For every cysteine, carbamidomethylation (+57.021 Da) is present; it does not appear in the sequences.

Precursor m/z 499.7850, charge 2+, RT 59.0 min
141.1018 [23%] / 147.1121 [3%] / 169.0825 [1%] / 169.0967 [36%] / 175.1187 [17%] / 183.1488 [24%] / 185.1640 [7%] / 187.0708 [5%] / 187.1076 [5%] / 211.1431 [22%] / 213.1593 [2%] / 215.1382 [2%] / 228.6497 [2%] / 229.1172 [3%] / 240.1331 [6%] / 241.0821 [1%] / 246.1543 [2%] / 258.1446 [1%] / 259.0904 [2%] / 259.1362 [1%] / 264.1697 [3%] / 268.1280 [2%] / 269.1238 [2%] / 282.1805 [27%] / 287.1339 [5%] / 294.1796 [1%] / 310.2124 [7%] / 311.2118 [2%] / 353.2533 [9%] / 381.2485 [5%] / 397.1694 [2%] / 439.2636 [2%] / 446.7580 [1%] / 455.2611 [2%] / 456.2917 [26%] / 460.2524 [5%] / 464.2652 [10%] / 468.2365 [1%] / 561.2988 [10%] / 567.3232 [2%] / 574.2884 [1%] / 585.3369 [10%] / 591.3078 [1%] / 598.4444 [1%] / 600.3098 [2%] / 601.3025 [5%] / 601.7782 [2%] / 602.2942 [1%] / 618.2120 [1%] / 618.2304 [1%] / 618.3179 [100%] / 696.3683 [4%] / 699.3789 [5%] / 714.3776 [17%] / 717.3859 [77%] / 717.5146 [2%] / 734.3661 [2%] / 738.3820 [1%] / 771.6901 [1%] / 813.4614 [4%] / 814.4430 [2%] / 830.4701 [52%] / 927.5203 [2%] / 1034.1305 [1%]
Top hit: APLVGTGVER 99%
Modified residues: none
Explained intensity: 79%
Protein: DNA-directed RNA polymerase subunit beta (rpoB, Q6MJ09)
Species: Bdellovibrio bacteriovorus
Stretches of unproven order: G7-E9
Ion assignments: y(6) at 618.3179, y(7) at 717.3859, y(8) at 830.4701, b(2) at 169.0967, b(3) at 282.1805, PL-CO internal at 183.1488, a(2) at 141.1018, PL internal at 211.1431, y(1) at 175.1187, y(9) 2+ at 464.2652, y(5) at 561.2988, a(4) at 353.2533, PLV internal at 310.2124, LV-CO internal at 185.1640, VGT-H2O internal at 240.1331, y(4) at 460.2524, b(4) at 381.2485, y(7)-H2O at 699.3789, y(2)-NH3 at 287.1339, VE internal at 229.1172, b(3)-H2O at 264.1697, y(9) at 927.5203, y(6)-H2O at 600.3098, y(9)-H2O 2+ at 455.2611, LV internal at 213.1593, VGT internal at 258.1446

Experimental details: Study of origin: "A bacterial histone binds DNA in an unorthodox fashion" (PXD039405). Digest: trypsin. The method of fragmentation was HCD.